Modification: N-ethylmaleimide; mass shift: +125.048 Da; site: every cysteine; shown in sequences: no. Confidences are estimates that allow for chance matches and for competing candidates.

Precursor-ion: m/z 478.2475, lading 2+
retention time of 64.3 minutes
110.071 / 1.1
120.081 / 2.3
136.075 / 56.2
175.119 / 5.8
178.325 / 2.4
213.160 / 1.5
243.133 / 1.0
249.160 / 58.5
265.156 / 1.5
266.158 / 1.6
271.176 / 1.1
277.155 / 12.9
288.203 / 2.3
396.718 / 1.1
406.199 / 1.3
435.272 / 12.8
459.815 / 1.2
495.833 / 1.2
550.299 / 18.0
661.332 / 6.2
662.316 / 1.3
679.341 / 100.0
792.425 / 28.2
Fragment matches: 175.119 = y1 +R; 288.203 = y2 +L; 435.272 = y3 +F; 550.299 = y4 +D; 679.341 = y5 +E; 792.425 = y6 +L; 396.718 = y6(2+); 277.155 = b2 +YL; 406.199 = b3 +E; 271.176 = y2-NH3; 661.332 = y5-H2O; 662.316 = y5-NH3; 249.160 = a2; 243.133 = LE internal; 120.081 = immonium F; 136.075 = immonium Y
Rank 1: YLEDFLR
Confidence: 0.99
Mods: none | Elemental formula: C45H66N10O13 | Monoisotopic mass: 954.4811 Da | Share of listed intensity explained: 97% | Bonds covered: 6 of 6 | Precursor neutral mass: 954.480 Da | Residues whose order the peaks leave open: none

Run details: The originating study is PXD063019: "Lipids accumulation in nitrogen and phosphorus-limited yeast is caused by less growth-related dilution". Species in the dataset: Yarrowia lipolytica and Rhodotorula toruloides. Sample details: strain: IFO0880; material: cells; method: label-free data-dependent acquisition, Orbitrap Fusion Lumos. Digested with trypsin. Fragmented using HCD.